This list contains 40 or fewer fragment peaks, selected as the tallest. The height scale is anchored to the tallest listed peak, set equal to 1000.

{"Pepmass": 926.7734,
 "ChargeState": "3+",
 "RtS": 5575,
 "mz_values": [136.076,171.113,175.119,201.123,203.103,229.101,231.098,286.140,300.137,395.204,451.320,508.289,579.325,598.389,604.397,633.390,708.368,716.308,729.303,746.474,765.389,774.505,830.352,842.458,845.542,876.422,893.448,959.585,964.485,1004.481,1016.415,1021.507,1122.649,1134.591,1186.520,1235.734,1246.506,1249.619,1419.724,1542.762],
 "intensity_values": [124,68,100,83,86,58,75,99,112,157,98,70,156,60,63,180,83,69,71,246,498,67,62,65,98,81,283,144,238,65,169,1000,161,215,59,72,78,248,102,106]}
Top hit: TEPMAWNETADLGLDIGAQGEALGYR (prob. 0.99)
Elemental formula: C120H184N32O42S
Share of listed intensity explained: 72%
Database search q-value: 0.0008
Precursor neutral mass: 2777.298 Da
Residues the ladder does not order: T1-E2, P3-W6, E8-D11, G13-L14, G24-Y25
Labelled peaks:
136.08 → Y immonium
171.11 → LG internal
175.12 → y(1)
203.10 → a(2)
229.10 → PM internal
231.10 → b(2)
286.14 → DLG internal
300.14 → PMA internal
395.20 → y(3)
508.29 → y(4)
579.33 → y(5)
708.37 → y(6)
716.31 → b(6)
729.30 → PMAWNE internal
765.39 → y(7)
830.35 → b(7)
876.42 → y(8)-NH3
893.45 → y(8)
964.49 → y(9)
1004.48 → y(10)-NH3
1021.51 → y(10)
1134.59 → y(11)
1246.51 → b(11)
1249.62 → y(12)
1419.72 → y(14)

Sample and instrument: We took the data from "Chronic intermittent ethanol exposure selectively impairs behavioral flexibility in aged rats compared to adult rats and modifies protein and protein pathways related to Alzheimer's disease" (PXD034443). This sample is of Rattus norvegicus origin. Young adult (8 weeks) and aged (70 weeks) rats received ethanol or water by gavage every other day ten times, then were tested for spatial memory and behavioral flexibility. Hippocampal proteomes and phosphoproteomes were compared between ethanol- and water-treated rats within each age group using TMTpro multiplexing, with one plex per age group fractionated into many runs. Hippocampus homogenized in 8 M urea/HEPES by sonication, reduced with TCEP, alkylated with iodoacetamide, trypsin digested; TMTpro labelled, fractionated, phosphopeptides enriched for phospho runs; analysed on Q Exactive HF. The sample: material: hippocampus; time: young adult (8 weeks old at start); tmt mix: ethanol gavage and water gavage rats; fraction: 10. The peptides result from digestion with trypsin. The mass spectrometer used for acquisition was Q Exactive HF.